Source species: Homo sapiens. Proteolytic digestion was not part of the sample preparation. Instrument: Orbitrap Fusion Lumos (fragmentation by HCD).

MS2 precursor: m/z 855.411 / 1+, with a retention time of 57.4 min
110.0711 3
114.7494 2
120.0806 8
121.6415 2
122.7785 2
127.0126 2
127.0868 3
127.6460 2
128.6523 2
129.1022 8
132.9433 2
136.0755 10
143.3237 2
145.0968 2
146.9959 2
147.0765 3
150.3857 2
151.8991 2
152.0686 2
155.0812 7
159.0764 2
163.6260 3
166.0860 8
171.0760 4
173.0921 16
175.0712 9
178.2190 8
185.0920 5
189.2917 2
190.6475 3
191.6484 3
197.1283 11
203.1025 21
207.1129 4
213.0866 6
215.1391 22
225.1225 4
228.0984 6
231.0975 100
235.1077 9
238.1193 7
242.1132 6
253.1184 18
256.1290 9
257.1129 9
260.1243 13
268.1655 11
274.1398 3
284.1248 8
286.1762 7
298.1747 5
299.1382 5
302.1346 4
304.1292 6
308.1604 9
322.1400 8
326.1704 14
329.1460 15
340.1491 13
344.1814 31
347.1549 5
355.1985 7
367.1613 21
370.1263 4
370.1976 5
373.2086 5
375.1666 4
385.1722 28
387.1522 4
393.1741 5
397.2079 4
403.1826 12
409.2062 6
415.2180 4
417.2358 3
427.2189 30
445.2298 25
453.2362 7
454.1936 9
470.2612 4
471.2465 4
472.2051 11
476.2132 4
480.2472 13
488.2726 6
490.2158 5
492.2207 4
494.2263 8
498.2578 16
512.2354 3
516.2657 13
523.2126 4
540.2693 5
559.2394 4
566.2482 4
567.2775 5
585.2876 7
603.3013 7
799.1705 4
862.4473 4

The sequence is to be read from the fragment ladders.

The precursor at m/z 855.411 with charge 1+ has a neutral mass of 854.404 Da.

y series (read from the C-terminus; start 19.018, water plus a proton):
y1 166.0860: +147.0682 = F
y2 253.1184: +87.0324 = S
y3 340.1491: +87.0307 = S
y5 512.2354: +172.0863 = a gap consistent with A + T
Intact peptide (MH+) less the final y ion: 343.18 = a stretch that the mass alone does not identify

b-ion series, N-terminus onward, starting at 1.007 (a proton):
b2 231.0975: +230.0902 = a gap consistent with E + T, or M + V
b3 344.1814: +113.0839 = L/I
b4 445.2298: +101.0484 = T
b5 516.2657: +71.0359 = A
b6 603.3013: +87.0356 = S
The whole peptide (MH+ - H2O) lies 234.10 above the last b ion, matching a gap consistent with A + Y, or F + S, or H + P

Sequence with mass gaps: [gap 230.0902]LTASSF. L stands for leucine or isoleucine, which have the same mass.

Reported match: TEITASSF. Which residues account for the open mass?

TE weighs 230.090, for the gap of 230.0902.
The peptide's calculated mass is 854.402 Da.

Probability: 99%
Peak assignments: 166.0860 (y1 +F), 253.1184 (y2 +S), 340.1491 (y3 +S), 512.2354 (y5 +TA), 231.0975 (b2 +TE), 344.1814 (b3 +I), 445.2298 (b4 +T), 516.2657 (b5 +A), 603.3013 (b6 +S), 235.1077 (y2-H2O), 322.1400 (y3-H2O), 393.1741 (y4-H2O), 494.2263 (y5-H2O), 427.2189 (b4-H2O), 498.2578 (b5-H2O), 585.2876 (b6-H2O), 203.1025 (a2), 417.2358 (a4), 488.2726 (a5), 242.1132 (internal TAS-H2O), 260.1243 (internal TAS), 268.1655 (internal ITA-H2O), 286.1762 (internal ITA), 347.1549 (internal TASS), 373.2086 (internal ITAS), 415.2180 (internal EITA), 120.0806 (immonium F)